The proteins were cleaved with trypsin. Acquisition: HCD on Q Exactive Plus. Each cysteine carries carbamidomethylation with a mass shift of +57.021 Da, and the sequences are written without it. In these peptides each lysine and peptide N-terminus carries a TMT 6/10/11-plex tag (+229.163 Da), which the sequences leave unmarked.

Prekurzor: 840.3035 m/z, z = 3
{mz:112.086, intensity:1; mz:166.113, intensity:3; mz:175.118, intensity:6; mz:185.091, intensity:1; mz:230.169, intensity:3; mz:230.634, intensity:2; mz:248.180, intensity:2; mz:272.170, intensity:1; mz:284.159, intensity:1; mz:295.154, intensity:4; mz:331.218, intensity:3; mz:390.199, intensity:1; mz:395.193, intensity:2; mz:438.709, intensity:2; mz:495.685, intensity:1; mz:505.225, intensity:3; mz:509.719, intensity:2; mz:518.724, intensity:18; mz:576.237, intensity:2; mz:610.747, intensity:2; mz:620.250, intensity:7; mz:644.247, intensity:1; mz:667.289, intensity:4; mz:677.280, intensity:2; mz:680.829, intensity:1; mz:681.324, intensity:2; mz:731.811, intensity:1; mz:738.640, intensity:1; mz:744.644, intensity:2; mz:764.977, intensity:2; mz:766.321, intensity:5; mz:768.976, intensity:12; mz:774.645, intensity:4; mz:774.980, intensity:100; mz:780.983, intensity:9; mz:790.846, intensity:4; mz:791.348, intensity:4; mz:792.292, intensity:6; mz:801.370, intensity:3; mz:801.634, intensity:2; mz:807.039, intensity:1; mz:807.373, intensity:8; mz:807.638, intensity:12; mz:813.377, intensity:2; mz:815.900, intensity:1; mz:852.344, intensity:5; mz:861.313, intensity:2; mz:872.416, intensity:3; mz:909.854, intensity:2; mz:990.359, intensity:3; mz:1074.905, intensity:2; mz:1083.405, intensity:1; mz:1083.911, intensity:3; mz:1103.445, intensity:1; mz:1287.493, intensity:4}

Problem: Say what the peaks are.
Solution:
- 518.724: y8²⁺
- 807.638: parent-H3PO4³⁺
- 620.250: b3
- 175.118: y1
- 792.292: b5
- 295.154: y4²⁺
- 667.289: y11-H3PO4²⁺
- 331.218: y2
- 166.113: y2²⁺
- 990.359: b7-H3PO4
- 230.169: cleaved tag
- 505.225: b2
- 230.634: y3²⁺
- 610.747: y10-H3PO4²⁺
- 576.237: y9²⁺
- 861.313: b6-H3PO4
- 509.719: y8-H2O²⁺
- 438.709: y7²⁺
- 395.193: y6²⁺
- 112.086: immonium R-NH3
- 731.811: y12-H3PO4²⁺
- 1103.445: b8-H3PO4
- 390.199: b1

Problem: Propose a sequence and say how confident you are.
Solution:
1) CDDGDS(+79.97)ELS(+79.97)DCSAEEERR (confidence 0.98)

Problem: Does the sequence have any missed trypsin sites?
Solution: 1 in total, after R17.

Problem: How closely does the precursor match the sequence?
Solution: The error is +0.8 ppm, given a calculated m/z of 840.3028.

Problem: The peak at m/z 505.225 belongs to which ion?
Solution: At m/z 505.225 the ion is b2, which denotes the first 2 residues (CD), charge 1+.

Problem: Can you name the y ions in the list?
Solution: y1, y2, y3, y4, y6, y7, y8 and y9.